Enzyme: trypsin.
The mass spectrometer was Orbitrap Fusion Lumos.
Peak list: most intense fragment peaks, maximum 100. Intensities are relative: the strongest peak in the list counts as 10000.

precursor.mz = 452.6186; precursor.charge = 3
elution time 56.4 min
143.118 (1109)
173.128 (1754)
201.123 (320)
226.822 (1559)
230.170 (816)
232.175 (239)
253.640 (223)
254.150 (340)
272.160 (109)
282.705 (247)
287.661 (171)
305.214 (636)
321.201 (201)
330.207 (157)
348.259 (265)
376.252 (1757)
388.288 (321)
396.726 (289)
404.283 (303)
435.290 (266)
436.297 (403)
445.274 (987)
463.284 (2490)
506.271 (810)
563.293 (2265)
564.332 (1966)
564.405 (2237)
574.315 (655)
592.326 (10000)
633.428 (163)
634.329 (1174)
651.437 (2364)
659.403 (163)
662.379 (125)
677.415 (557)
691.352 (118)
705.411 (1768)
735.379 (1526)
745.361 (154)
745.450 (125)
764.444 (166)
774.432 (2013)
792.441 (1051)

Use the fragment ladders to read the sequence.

Charge 3+ and m/z 452.6186 put the neutral mass of the precursor at 1354.834 Da.

For the b series, read from the N-terminus and start from a proton (1.007):
b1 376.252: +375.245 = A with the terminal +304.21
b2 463.284: +87.032 = S
b3 592.326: +129.042 = E
b4 705.411: +113.085 = L/I
b5 792.441: +87.030 = S
The last b ion falls 545.39 short of MH+ minus water, which corresponds to maybe K(+304.21) + L/I; order not shown

From these steps alone: [+304.2071]-ASELS{545.39}. Mass does not tell L from I, so L stands for either.

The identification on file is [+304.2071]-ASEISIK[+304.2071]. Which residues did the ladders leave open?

- IK[+304.2071]: calculated 545.386, observed 545.39
The peptide's calculated mass is 1354.832 Da.

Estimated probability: 95%
Peak annotations: y2 = 564.405, y2²⁺ = 282.705, y3 = 651.437, b1 = 376.252, b2 = 463.284, b3 = 592.326, b4 = 705.411, b5 = 792.441, y3-H2O = 633.428, b2-H2O = 445.274, b3-H2O = 574.315, b5-H2O = 774.432, a1 = 348.259, a2 = 435.290, a3 = 564.332, a4 = 677.415, a5 = 764.444, int. IS-CO = 173.128, int. IS = 201.123, cleaved tag = 305.214